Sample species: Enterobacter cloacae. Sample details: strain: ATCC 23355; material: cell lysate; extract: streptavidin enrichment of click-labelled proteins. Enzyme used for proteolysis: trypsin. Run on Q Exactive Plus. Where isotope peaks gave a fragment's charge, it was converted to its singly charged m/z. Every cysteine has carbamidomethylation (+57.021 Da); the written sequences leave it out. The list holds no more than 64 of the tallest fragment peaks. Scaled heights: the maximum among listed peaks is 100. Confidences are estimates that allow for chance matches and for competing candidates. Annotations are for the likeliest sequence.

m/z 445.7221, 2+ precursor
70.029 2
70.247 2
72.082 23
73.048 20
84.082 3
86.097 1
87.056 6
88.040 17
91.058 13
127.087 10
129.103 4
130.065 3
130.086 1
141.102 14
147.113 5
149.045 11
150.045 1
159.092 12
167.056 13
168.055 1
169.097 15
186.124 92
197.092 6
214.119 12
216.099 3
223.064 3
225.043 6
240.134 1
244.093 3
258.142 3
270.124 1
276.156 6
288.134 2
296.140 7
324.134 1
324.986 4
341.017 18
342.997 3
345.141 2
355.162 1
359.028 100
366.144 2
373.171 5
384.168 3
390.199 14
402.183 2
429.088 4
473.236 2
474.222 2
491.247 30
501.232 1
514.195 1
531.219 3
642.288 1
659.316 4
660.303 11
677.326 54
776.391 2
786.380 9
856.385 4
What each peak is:
147.113,y1 +K
276.156,y2 +E
390.199,y3 +N
491.247,y4 +T
677.326,y5 +W
776.391,y6 +V
214.119,b2 +NV
129.103,y1-H2O
130.086,y1-NH3
258.142,y2-H2O
373.171,y3-NH3
473.236,y4-H2O
474.222,y4-NH3
659.316,y5-H2O
660.303,y5-NH3
197.092,b2-NH3
87.056,a1
186.124,a2
216.099,int(TN)
244.093,int(NE)
270.124,int(WT-H2O)
288.134,int(WT)
345.141,int(TNE)
531.219,int(WTNE)
72.082,Imm-V
84.082,Imm-K-NH3
159.092,Imm-W
Match: NVWTNEK
P(correct): 0.99
Formula: C39H59N11O13 | Error: +0.3 ppm | Explained intensity: 52% | Backbone bonds with an ion: 6 of 6 | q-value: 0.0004 | Stretches of unproven order: none